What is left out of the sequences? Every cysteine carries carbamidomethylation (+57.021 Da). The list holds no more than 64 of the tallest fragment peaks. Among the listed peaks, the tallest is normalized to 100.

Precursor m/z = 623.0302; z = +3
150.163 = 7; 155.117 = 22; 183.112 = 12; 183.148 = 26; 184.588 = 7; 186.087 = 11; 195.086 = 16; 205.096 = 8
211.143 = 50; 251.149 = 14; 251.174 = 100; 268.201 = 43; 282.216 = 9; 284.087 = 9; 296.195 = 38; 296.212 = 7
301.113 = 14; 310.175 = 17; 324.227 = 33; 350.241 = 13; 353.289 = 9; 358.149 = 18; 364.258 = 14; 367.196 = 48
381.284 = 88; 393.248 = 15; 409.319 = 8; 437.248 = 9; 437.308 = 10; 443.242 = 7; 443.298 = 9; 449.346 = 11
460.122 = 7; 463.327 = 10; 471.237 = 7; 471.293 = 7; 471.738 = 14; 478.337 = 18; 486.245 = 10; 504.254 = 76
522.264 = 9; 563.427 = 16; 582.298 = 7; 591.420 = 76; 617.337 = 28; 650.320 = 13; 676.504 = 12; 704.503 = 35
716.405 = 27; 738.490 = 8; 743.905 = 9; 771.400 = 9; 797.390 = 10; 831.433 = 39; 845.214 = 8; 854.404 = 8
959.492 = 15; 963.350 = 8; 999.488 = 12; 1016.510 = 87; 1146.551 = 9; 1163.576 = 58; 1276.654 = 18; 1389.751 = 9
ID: (+26)-LKIPLLFGQDVIHGYK (fairly high)
PTMs: an acetaldehyde adduct on the N-terminus
Share of listed intensity explained: 81%
Bonds covered: 13 of 15
Source protein: Periplasmic beta-glucosidase (Fjoh_1567, A5FJM5)
Protein positions: 95-110
Organism: Flavobacterium johnsoniae
Order taken from the database: L1-K2, Y15-K16
Explained peaks: y2 +YK 310.175 | y3 +G 367.196 | y4 +H 504.254 | y5 +I 617.337 | y6 +V 716.405 | y7 +D 831.433 | y8 +Q 959.492 | y9 +G 1016.510 | y10 +F 1163.576 | y10++ 582.298 | y11 +L 1276.654 | y12 +L 1389.751 | y13++ +P 743.905 | b2 +(+26)-LK 268.201 | b3 +I 381.284 | b4 +P 478.337 | b5 +L 591.420 | b5++ 296.212 | b6 +L 704.503 | y4-H2O 486.245 | y8-NH3++ 471.738 | y9-NH3 999.488 | y10-NH3 1146.551 | b2-NH3 251.174 | b3-NH3 364.258 | a3 353.289 | a5 563.427 | a6 676.504 | internal IP-CO 183.148 | internal GQ 186.087 | internal HG 195.086 | internal FG 205.096 | internal IP 211.143 | internal IH 251.149 | internal GQD 301.113 | internal IPL 324.227 | internal HGY 358.149 | internal IPLL 437.308 | internal IHGY 471.237 | internal PLLF 471.293

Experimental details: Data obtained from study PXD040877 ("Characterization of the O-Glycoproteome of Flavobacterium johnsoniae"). The sample material stems from Flavobacterium johnsoniae UW101. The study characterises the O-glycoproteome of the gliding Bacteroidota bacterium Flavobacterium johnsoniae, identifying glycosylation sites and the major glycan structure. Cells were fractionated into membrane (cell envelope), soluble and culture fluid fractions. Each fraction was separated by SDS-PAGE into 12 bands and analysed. Recorded for this sample: strain: UW101; material: soluble fraction; extract: SDS-PAGE gel bands, trypsin digest. The digest was prepared with trypsin. Instrument used: Orbitrap Fusion Lumos.